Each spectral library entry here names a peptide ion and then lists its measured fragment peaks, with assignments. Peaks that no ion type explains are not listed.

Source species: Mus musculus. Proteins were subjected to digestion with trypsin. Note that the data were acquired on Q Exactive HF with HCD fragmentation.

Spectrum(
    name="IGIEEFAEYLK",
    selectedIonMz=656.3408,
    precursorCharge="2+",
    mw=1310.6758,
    x=[120.0806,129.1019,130.0858,136.0752,143.1171,147.1123,171.1120,201.0865,215.1379,219.1115,241.0805,243.1321,259.0913,260.1956,277.1189,284.1939,293.1115,300.1548,330.1416,348.1536,364.1478,372.1779,388.1470,406.1584,413.2359,423.2579,429.1964,477.1982,511.2180,534.2870,552.2987,623.3391,770.4099,881.4420,899.4454,1010.4702,1028.4888,1141.5653,1198.5934],
    intensity=[57,33,23,45,66,41,77,19,38,11,4,33,19,39,4,18,10,22,11,24,19,4,15,13,9,54,15,14,13,9,30,43,46,11,73,19,100,15,85],
    ion=["F immonium","y1-H2O","y1-NH3","Y immonium","a2","y1","b2","int AE","int IE-CO","int FA","int EE-H2O","int IE","int EE","y2","int EF","b3","int EY","int GIE","int EFA-H2O","int EFA","int AEY","int IEE","int EEF-H2O","int EEF","b4","y3","int GIEE","int EEFA","int FAEY","y4-H2O","y4","y5","y6","y7-H2O","y7","y8-H2O","y8","y9","y10"]
)
Estimated probability: 99%

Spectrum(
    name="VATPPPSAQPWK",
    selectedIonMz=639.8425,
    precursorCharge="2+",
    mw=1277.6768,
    x=[129.1018,130.0859,143.1170,147.1124,153.1015,155.0809,171.1123,173.0910,195.1122,244.1631,272.1600,407.2146,430.2434,455.7396,481.2379,504.2662,578.2921,813.4120,910.4703,1007.5188],
    intensity=[82,14,44,54,11,14,87,9,14,12,13,18,43,69,13,53,14,70,100,43],
    ion=["y1-H2O","y1-NH3","a2","y1","b2-H2O","int AT-H2O","b2","int AT","int PP","a3","b3","y7^2","y3","y8^2","int PPSAQ","y9^2","int PPPSAQ","y7","y8","y9"]
)
Estimated probability: 99%

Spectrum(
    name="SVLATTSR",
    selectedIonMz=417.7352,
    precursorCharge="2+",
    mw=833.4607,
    x=[157.1329,158.0916,159.1122,175.1182,185.1280,187.1071,245.1236,300.1921,363.1982,464.2461,517.2683,535.2795,648.3648],
    intensity=[11,15,100,55,8,35,5,3,4,25,4,40,53],
    ion=["int LA-CO","y1-NH3","a2","y1","int LA","b2","y2-NH3","b3","y3","y4","y5-H2O","y5","y6"]
)
Estimated probability: 99%

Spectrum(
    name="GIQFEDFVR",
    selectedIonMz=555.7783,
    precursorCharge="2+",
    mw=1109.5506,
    x=[120.0805,143.1173,158.0921,171.1115,175.1183,242.1487,274.1852,299.1696,421.2526,461.7197,536.2801,665.3204,812.3887,923.4214,940.4455],
    intensity=[100,58,6,17,52,4,5,8,15,6,14,19,38,8,7],
    ion=["F immonium","a2","y1-NH3","b2","y1","int IQ","y2","b3","y3","y7-H2O^2","y4","y5","y6","y7-NH3","y7"]
)
Estimated probability: 99%